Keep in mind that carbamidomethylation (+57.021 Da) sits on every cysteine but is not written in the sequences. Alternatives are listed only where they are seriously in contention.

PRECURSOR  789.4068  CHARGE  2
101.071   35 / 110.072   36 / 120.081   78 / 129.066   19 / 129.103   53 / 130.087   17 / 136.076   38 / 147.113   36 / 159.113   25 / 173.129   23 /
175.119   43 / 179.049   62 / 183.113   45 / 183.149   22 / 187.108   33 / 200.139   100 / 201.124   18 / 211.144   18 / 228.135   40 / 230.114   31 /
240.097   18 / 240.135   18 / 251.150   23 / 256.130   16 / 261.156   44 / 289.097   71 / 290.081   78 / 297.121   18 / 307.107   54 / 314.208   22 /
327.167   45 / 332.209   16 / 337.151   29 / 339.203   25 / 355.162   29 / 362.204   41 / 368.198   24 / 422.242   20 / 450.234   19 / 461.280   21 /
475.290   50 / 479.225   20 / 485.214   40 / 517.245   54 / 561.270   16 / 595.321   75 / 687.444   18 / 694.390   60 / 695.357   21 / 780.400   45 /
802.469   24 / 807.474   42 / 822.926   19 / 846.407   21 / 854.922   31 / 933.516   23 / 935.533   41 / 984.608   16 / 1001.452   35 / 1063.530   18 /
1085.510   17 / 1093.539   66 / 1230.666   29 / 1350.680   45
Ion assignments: y1 (147.113) | y2 (261.156) | y3 (362.204) | y4 (475.290) | y6 (687.444) | y7 (802.469) | y8 (933.516) | y9 (1093.539) | y12 (1350.680) | b2 (228.135) | y1-18 (129.103) | y1-17 (130.087) | b4-17 (355.162) | b10-18 (1085.510) | a1 (101.071) | a2 (200.139) | parent-18(2+) (780.400) | internal VLT (314.208)
Peptide: QVGSICMDLVLTNK, 0.99
Error: +2.4 ppm
Explained intensity: 32%
Source protein: AP complex subunit beta (AP1B1, A0A8V0X519)
Taxon: Gallus gallus
Neutral mass: 1576.799 Da
Order not shown by the fragments: Q1-V2, G3-I5, L9-V10

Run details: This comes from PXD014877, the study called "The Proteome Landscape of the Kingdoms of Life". Conditions of this sample: organism: Gallus gallus; fraction: high-pH fraction 7. Peptides were produced with trypsin as the protease. Peptides were fragmented with HCD and the spectra were recorded on Q Exactive.